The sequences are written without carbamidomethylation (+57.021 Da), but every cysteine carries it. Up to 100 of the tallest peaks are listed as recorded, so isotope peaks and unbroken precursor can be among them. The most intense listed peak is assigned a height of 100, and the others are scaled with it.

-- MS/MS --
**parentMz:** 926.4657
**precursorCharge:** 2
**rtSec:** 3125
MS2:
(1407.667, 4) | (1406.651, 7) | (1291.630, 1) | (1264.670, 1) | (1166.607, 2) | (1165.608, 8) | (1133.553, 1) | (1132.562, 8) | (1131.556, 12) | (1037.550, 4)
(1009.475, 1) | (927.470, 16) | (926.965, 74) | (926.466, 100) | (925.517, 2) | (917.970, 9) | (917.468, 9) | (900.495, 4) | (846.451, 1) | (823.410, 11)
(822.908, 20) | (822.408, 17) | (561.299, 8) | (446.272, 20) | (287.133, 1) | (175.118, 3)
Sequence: TNAATEVGAHGGPKDGTLR (prob. 99%)
Modifications: none
Precursor mass error: -3.6 ppm
Share of listed intensity explained: 78%
Backbone bonds with an ion: 9 of 18
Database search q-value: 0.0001
Neutral mass: 1850.917 Da
Order not shown by the fragments: T1-A3, A4-E6, G8-A9, G12-K14, G16-L18
Interpreted peaks: 175.12 y1, 287.13 b3, 446.27 y4, 561.30 y5, 900.50 y9, 917.47 p-H2O²⁺, 917.97 p-H2O²⁺ iso1, 926.47 p²⁺, 926.97 p²⁺ iso1, 927.47 p²⁺ iso2, 1009.48 b11, 1037.55 y10, 1165.61 y12, 1166.61 y12 iso1, 1264.67 y13, 1291.63 b14, 1406.65 b15

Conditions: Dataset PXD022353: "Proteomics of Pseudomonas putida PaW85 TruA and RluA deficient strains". The origin of the sample is Pseudomonas putida KT2440. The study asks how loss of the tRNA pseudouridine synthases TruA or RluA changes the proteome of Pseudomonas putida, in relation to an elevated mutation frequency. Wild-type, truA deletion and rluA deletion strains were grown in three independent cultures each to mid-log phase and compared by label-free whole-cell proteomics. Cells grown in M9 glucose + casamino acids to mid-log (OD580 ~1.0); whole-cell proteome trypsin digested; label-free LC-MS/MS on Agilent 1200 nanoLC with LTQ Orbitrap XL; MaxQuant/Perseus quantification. Sample conditions: strain: PaW85 (KT2440 isogenic); material: whole cells; genotype: truA deletion; medium: M9 glucose + casamino acids; time: mid-log phase. Digestion enzyme: trypsin. Mass spectrometer used: LTQ Orbitrap XL.